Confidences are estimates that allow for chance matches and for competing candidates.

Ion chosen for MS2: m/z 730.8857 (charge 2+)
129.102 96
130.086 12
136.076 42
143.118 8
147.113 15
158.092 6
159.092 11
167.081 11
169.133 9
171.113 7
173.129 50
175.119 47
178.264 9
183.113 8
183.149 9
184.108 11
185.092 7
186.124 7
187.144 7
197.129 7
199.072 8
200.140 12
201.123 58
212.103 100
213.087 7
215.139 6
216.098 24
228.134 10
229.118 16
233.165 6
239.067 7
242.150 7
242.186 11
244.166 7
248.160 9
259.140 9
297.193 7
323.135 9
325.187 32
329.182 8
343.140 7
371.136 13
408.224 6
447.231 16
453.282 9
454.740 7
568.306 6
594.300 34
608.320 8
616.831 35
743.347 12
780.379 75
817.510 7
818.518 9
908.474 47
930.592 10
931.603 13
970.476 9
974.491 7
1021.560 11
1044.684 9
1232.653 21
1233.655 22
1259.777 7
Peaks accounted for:
158.09,y1-NH3
159.09,immonium W
175.12,y1
201.12,a2
229.12,b2
259.14,y2-NH3
325.19,PNI internal
447.23,y4
453.28,PNIK internal
454.74,y7++
568.31,y9++
594.30,y5
608.32,y10-NH3++
616.83,y10++
780.38,y6
908.47,y7
1021.56,y8
1232.65,y10
1233.66,y10 M+1
Candidate: VEPNIKWFGNTR (0.99)
Modifications: none | Molecular formula: C67H101N19O18 | Calculated mass: 1459.7572 Da | Precursor mass error: -0.2 ppm | Intensity explained: 42% | Cleavages seen: 8 of 11 | Source protein: Nucleolar GTP-binding protein 2 (GNL2, Q13823) | Observed mass: 1459.757 Da | Residues the ladder does not order: V1-E2, G9-T11

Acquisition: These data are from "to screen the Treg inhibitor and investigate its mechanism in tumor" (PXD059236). Sample: Homo sapiens. Sample conditions: strain: HEK293T expressing RUNX1-Clu-Myc; genotype: overexpression of RUNX1-Clu-Myc; treatment: MG132 then Lanatoside C; dose: MG132 5 µM; time: MG132 1 h, then Lanatoside C 6 h. enzyme=trypsin. Measured on Orbitrap Fusion Lumos (HCD).